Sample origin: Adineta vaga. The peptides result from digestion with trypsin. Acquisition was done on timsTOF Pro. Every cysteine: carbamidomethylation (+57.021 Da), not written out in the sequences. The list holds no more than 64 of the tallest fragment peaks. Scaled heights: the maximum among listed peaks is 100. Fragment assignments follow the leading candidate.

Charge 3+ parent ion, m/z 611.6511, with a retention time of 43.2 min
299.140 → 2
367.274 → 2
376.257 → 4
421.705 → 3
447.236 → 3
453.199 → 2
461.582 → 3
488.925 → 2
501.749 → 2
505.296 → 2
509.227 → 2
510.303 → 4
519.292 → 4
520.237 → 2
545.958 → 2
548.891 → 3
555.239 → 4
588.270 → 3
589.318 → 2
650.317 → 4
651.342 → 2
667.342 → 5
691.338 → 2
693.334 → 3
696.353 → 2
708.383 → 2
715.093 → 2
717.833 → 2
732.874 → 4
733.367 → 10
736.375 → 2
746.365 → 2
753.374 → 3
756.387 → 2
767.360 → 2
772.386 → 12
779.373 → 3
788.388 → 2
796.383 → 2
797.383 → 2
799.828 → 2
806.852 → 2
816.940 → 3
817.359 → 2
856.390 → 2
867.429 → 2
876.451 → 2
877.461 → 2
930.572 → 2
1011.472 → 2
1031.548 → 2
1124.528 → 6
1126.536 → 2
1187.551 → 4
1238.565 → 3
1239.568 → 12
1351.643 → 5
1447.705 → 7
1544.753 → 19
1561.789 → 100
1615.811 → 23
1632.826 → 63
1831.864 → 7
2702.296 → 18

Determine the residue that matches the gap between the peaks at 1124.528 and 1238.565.
Between the peaks lies a gap of 114.037, matching asparagine (N), for which the residue mass is 114.043.

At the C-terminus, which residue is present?
Lysine, i.e. K.

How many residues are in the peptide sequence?
Number of residues: 16.

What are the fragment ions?
376.257 -> y3 +TKK; 505.296 -> y4 +E; 1124.528 -> y9; 1238.565 -> y10 +N; 1351.643 -> y11 +L; 732.874 -> y12^2 +L; 1561.789 -> y13 +P; 1632.826 -> y14 +A; 1447.705 -> y12-17; 1544.753 -> y13-17; 772.386 -> y13-18^2; 1615.811 -> y14-17; 667.342 -> int PLLNND

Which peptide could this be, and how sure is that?
TVAPLLNNDEFNETKK
Estimated confidence: 0.99
Other contenders: none